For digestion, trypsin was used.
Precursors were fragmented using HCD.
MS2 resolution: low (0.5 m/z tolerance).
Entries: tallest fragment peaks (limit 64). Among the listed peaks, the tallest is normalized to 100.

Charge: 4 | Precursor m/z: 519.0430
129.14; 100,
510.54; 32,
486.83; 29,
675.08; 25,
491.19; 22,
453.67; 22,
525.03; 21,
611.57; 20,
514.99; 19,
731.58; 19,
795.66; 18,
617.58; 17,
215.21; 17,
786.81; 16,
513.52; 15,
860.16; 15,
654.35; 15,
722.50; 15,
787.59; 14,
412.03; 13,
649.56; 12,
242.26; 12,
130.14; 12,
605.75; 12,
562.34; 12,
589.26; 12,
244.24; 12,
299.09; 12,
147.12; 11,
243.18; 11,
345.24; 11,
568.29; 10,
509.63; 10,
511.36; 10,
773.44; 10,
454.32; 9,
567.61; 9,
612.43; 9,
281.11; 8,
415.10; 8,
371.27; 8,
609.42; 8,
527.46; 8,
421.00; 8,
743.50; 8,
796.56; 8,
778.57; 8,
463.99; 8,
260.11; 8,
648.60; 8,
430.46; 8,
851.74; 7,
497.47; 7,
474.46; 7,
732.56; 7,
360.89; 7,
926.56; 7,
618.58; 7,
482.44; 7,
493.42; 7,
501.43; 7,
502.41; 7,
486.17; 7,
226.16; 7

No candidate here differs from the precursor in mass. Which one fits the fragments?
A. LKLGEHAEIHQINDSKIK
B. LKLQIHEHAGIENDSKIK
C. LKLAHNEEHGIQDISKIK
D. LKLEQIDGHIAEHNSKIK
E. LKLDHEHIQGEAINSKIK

Answer: D
Compare the matched b and y ions: 11 for A, 13 for B, 13 for C, 22 for D and 12 for E.

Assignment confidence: secure, 99%
Peak identities: y1-H2O at 129.14, y1 at 147.12, b2 or y2-H2O at 242.26, y2 at 260.11, y3-NH3 at 371.27, b7^2 at 421.00, y8^2 at 463.99, y5 or y10^2 at 589.26, y16^3 at 611.57, y11^2 at 617.58, y17^3 at 654.35, y12^2 at 675.08, y13^2 at 731.58, y14^2 at 795.66, y15^2 at 860.16, y8 at 926.56